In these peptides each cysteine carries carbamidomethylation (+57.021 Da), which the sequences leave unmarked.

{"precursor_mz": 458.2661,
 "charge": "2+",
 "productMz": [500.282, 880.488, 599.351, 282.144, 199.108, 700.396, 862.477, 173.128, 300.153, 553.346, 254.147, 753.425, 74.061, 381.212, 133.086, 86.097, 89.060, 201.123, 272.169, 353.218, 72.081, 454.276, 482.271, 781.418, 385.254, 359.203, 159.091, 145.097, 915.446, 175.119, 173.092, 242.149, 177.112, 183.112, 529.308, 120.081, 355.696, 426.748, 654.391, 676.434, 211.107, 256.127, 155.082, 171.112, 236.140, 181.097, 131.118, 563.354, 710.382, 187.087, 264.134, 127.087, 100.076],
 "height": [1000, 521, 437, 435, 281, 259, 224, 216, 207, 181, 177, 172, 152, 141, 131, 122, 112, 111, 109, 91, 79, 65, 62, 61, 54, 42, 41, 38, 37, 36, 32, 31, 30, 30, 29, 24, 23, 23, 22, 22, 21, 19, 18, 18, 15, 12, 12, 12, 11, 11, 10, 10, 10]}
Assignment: SKTVS[Formyl]LPR
Match confidence: 90%
Mods: formylation on S5
Molecular formula: C39H70N12O13
Share of listed intensity explained: 52%
Cleavages seen: 6 of 7
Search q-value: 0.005
Residues the ladder does not order: S1-K2
Fragment ions: 72.081 Imm-V, 74.061 Imm-T, 86.097 Imm-L/I, 173.128 internal-TV-CO, 175.119 y1, 183.112 internal-TV-H2O, 199.108 b2-NH3, 201.123 internal-TV, 272.169 y2, 300.153 b3-NH3, 385.254 y3, 482.271 y4-H2O, 500.282 y4, 599.351 y5, 700.396 y6

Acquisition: Sample organism: Arabidopsis thaliana. Sample conditions: strain: Col-0; material: root; treatment: biotin 150 µM, 1 h; extract: streptavidin pull-down of biotinylated proteins. Digestion was done with trypsin. These spectra were measured on Q Exactive HF. Fragment m/z values are singly charged equivalents where a charge could be assigned, and as recorded otherwise.